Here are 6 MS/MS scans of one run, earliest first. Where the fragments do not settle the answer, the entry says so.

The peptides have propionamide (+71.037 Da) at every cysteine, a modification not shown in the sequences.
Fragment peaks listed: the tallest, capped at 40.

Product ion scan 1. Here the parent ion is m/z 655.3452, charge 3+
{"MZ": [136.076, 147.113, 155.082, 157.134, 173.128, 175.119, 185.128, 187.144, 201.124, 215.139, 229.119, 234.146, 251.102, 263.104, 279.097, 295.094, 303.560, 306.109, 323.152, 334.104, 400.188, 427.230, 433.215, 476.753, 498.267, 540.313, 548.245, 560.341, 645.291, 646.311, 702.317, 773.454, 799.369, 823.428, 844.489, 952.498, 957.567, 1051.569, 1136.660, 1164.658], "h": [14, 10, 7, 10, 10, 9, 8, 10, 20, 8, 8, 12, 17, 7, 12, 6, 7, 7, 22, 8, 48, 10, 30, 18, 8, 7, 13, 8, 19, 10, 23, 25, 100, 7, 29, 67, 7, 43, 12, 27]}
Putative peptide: RPVWINADVLPGPN[Deamidated]GNSR with an M+1 precursor - moderate
Fragment assignments: 175.119 y1, 433.215 y4, 548.245 y5, 645.291 y6, 323.152 y6²⁺, 702.317 y7, 799.369 y8, 400.188 y8²⁺, 952.498 b8, 476.753 b8²⁺, 1051.569 b9, 1164.658 b10, 1136.660 a10, 155.082 internal-PG

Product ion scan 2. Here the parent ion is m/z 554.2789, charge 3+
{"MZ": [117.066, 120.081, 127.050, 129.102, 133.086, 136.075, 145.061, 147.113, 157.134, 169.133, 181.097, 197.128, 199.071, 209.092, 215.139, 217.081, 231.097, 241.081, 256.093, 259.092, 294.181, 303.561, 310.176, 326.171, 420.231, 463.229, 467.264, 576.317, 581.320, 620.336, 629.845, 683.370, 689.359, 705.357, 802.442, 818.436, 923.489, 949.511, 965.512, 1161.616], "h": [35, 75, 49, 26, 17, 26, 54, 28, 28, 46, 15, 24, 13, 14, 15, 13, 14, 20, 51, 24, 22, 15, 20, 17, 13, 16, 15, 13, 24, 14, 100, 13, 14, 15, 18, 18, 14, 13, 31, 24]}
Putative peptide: GSEEPPVFLEIH[Oxidation]YK - moderate
Fragment assignments: 147.113 y1, 310.176 y2, 463.229 y3, 576.317 y4, 705.357 y5, 818.436 y6, 965.512 y7, 1161.616 y9, 581.320 y9²⁺, 629.845 y10²⁺, 145.061 b2, 129.102 y1-H2O, 127.050 b2-H2O, 256.093 b3-H2O, 117.066 a2, 169.133 internal-PV-CO, 197.128 internal-PV, 199.071 internal-SE-H2O, 217.081 internal-SE, 231.097 internal-EE-CO, 241.081 internal-EE-H2O, 259.092 internal-EE, 294.181 internal-PPV, 120.081 imm(F), 136.075 imm(Y)

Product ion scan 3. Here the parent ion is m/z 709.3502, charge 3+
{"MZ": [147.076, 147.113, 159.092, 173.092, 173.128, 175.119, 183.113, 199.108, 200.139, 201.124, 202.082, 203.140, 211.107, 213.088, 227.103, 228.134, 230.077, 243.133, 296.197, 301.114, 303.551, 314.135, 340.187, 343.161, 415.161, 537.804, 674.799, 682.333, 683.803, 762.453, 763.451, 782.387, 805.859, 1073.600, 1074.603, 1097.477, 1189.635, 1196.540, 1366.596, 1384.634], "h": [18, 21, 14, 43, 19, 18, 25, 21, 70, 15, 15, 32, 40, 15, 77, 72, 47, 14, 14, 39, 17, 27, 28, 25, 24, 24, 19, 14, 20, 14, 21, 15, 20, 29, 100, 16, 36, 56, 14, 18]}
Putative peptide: NDANPETHAFVTSPEIVTAL - strong
Chemical formula: C93H144N24O33; Monoisotopic mass: 2125.0328 Da; Precursor mass error: -1.9 ppm; Backbone bonds with an ion: 8 of 19
Fragment assignments: 203.140 y2, 230.077 b2, 301.114 b3, 415.161 b4, 1097.477 b10, 1196.540 b11, 1384.634 b13, 805.859 b15²⁺, 1366.596 b13-H2O, 683.803 b13-H2O²⁺, 202.082 a2, 314.135 internal-SPE, 340.187 internal-PEI

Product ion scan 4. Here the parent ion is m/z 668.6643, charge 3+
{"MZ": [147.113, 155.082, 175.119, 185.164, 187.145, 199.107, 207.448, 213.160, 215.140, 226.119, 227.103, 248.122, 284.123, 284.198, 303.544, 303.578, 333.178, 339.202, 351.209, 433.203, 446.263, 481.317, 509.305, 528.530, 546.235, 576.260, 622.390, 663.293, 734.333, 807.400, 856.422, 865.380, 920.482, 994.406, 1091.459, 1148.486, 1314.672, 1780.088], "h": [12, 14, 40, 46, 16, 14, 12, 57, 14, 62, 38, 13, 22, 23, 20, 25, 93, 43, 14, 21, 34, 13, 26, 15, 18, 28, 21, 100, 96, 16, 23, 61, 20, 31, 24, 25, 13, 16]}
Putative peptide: VLAPQISFGPEMASE[Methyl]EER - moderate
Fragment assignments: 175.119 y1, 433.203 y3, 576.260 y4, 663.293 y5, 734.333 y6, 865.380 y7, 994.406 y8, 1091.459 y9, 546.235 y9²⁺, 1148.486 y10, 213.160 b2, 284.198 b3, 509.305 b5, 622.390 b6, 185.164 a2, 155.082 internal-GP, 199.107 internal-PE-CO, 226.119 internal-PQ, 227.103 internal-PE, 284.123 internal-GPE, 339.202 internal-PQI

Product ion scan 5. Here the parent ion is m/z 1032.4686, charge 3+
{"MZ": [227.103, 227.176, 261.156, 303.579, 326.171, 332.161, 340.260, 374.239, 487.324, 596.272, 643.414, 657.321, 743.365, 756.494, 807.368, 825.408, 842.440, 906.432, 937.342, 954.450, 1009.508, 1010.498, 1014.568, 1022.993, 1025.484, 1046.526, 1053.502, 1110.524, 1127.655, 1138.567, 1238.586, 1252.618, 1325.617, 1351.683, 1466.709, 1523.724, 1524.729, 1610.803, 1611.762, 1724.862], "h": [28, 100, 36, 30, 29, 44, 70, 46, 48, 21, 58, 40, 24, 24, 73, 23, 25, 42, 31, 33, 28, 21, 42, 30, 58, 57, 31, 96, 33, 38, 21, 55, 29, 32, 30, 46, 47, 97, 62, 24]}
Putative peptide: LW[Dioxidation]YTVDKAPEAWDYSQGFVNEEM[Oxidation]IR - weak
Fragment assignments: 807.368 y6, 906.432 y7, 1053.502 y8, 1110.524 y9, 1238.586 y10, 1325.617 y11, 332.161 b2, 596.272 b4, 1009.508 b8, 743.365 y6-CH4SO, 842.440 y7-CH4SO, 1046.526 y9-CH4SO

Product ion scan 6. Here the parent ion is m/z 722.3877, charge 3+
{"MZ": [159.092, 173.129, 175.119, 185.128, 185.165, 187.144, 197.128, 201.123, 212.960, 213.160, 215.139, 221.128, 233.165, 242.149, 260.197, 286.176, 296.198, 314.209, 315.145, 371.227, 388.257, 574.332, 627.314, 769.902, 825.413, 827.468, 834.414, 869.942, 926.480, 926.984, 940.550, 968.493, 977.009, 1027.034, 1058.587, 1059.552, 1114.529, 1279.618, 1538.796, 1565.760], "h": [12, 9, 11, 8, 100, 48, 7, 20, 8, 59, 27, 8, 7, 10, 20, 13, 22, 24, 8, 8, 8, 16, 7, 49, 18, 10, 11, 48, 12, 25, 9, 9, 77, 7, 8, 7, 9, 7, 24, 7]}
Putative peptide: IVTIAEPFNTELQLWQIK plus a sodium ion in place of a proton (+21.982 Da), site not determined - weak
Fragment assignments: 260.197 y2, 388.257 y3, 574.332 y4, 1538.796 y12, 769.902 y12²⁺, 834.414 y13²⁺, 869.942 y14²⁺, 926.480 y15²⁺, 977.009 y16²⁺, 213.160 b2, 314.209 b3, 371.227 y3-NH3, 825.413 y13-H2O²⁺, 296.198 b3-H2O, 185.165 a2, 173.129 internal-VT-CO, 185.128 internal-IA, 187.144 internal-TI-CO, 197.128 internal-TI-H2O, 201.123 internal-VT, 215.139 internal-TI, 242.149 internal-LQ, 286.176 internal-TIA, 315.145 internal-WQ, 159.092 imm(W), 926.984 y15²⁺ iso1

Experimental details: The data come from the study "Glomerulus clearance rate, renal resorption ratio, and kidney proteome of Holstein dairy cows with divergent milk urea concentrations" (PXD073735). The sample derives from Bos taurus. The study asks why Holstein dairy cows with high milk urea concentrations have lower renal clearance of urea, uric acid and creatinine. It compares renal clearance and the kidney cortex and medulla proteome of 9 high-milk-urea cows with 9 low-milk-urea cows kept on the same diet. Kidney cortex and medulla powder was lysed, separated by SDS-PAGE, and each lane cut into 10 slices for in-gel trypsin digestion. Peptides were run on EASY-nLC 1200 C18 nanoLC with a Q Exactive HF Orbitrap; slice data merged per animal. Proteins were proteolysed with trypsin. Instrument of acquisition: Q Exactive HF.